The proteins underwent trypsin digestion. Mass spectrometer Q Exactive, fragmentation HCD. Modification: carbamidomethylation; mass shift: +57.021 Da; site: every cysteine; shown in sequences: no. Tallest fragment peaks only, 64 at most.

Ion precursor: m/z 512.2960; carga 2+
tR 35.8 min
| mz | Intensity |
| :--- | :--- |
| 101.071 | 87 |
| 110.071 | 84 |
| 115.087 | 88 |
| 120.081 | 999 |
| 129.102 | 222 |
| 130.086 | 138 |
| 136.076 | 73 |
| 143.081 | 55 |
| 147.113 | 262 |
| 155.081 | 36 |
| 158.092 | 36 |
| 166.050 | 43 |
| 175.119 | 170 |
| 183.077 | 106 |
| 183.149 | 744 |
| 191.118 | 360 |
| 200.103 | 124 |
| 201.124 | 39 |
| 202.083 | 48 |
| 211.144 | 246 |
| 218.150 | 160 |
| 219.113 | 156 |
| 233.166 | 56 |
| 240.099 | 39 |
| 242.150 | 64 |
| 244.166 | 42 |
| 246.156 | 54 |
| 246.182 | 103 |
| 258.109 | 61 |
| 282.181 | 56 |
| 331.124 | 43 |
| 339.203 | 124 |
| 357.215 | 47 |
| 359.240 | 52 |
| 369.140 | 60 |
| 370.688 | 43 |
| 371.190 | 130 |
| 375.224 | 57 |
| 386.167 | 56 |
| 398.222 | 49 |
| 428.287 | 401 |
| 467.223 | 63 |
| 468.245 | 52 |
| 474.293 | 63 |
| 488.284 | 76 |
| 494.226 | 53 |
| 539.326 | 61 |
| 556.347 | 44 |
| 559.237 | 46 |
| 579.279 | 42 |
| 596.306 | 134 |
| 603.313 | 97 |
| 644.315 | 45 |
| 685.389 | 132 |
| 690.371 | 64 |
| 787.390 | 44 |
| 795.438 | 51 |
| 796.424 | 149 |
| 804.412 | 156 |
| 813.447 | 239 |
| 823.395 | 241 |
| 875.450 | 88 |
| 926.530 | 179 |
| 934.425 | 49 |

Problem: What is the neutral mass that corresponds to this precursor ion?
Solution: It is 1022.577 Da, since (m/z − 1.00728) × 2 gives that value.

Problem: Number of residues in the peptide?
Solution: 9 amino acid residues.

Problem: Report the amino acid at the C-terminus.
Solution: Lysine (K)

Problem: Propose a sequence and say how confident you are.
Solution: PLQEQPLAK (secure)

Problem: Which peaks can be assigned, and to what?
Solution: 101.07 Imm-Q, 129.10 y1-18, 130.09 y1-17, 147.11 y1, 183.15 a2, 201.12 y2-17, 211.14 b2, 218.15 y2, 240.10 QE-18 internal, 242.15 LQ internal, 258.11 QE internal, 282.18 PLA internal, 339.20 b3, 371.19 LQE internal, 386.17 QEQ internal, 398.22 y7-18^2, 428.29 y4, 468.25 b4, 556.35 y5, 579.28 b5-17, 596.31 b5, 685.39 y6, 795.44 y7-18, 796.42 y7-17, 813.45 y7, 926.53 y8

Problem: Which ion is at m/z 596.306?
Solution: The ion b5 gives the peak at m/z 596.306; it corresponds to the first 5 residues (PLQEQ), charge 1+.